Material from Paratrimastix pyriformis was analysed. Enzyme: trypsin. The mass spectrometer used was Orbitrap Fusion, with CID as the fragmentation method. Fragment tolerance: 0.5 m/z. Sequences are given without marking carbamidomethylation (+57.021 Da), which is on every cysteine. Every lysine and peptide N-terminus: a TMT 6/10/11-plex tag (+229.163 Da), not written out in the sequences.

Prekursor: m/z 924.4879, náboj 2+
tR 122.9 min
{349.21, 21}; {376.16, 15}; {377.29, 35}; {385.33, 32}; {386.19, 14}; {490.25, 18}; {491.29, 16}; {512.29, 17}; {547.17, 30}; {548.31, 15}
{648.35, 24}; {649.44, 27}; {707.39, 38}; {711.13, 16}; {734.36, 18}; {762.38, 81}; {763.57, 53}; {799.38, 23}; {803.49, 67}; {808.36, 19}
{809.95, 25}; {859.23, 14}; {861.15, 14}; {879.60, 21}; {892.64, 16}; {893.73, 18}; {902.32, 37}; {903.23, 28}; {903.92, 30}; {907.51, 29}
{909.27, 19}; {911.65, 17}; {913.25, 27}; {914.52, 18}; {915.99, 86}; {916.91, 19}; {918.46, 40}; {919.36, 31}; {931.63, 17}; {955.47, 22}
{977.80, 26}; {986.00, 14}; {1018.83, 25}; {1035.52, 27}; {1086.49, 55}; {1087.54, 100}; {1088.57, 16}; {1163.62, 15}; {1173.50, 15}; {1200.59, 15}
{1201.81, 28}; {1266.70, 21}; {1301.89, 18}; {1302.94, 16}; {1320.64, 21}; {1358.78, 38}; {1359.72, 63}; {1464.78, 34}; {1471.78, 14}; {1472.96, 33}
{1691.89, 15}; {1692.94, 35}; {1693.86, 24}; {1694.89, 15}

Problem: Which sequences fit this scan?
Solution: FLGTNPAPFCEPLR (0.99)

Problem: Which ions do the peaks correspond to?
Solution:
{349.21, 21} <a1>; {376.16, 15} <?>; {377.29, 35} <b1>; {385.33, 32} <y3>; {386.19, 14} <?>; {490.25, 18} <b2>; {491.29, 16} <?>; {512.29, 17} <?>; {547.17, 30} <b3>; {548.31, 15} <?>
{648.35, 24} <b4>; {649.44, 27} <?>; {707.39, 38} <?>; {711.13, 16} <?>; {734.36, 18} <a5>; {762.38, 81} <b5>; {763.57, 53} <?>; {799.38, 23} <?>; {803.49, 67} <?>; {808.36, 19} <?>
{809.95, 25} <?>; {859.23, 14} <?>; {861.15, 14} <?>; {879.60, 21} <?>; {892.64, 16} <?>; {893.73, 18} <?>; {902.32, 37} <?>; {903.23, 28} <?>; {903.92, 30} <?>; {907.51, 29} <?>
{909.27, 19} <?>; {911.65, 17} <?>; {913.25, 27} <?>; {914.52, 18} <?>; {915.99, 86} <?>; {916.91, 19} <?>; {918.46, 40} <y7>; {919.36, 31} <?>; {931.63, 17} <?>; {955.47, 22} <?>
{977.80, 26} <?>; {986.00, 14} <?>; {1018.83, 25} <?>; {1035.52, 27} <?>; {1086.49, 55} <y9>; {1087.54, 100} <?>; {1088.57, 16} <?>; {1163.62, 15} <?>; {1173.50, 15} <?>; {1200.59, 15} <y10>
{1201.81, 28} <?>; {1266.70, 21} <?>; {1301.89, 18} <?>; {1302.94, 16} <?>; {1320.64, 21} <?>; {1358.78, 38} <y12>; {1359.72, 63} <?>; {1464.78, 34} <?>; {1471.78, 14} <y13>; {1472.96, 33} <?>
{1691.89, 15} <?>; {1692.94, 35} <?>; {1693.86, 24} <?>; {1694.89, 15} <?>

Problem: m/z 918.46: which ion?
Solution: m/z 918.46 represents y7, namely the last 7 residues (PFCEPLR), charge 1+.

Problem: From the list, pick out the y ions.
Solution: y3, y7, y9, y10, y12 and y13.

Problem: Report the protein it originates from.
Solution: Histone chaperone ASF1B (PAPYR_10883, A0ABQ8U7W6), residues 11 to 24.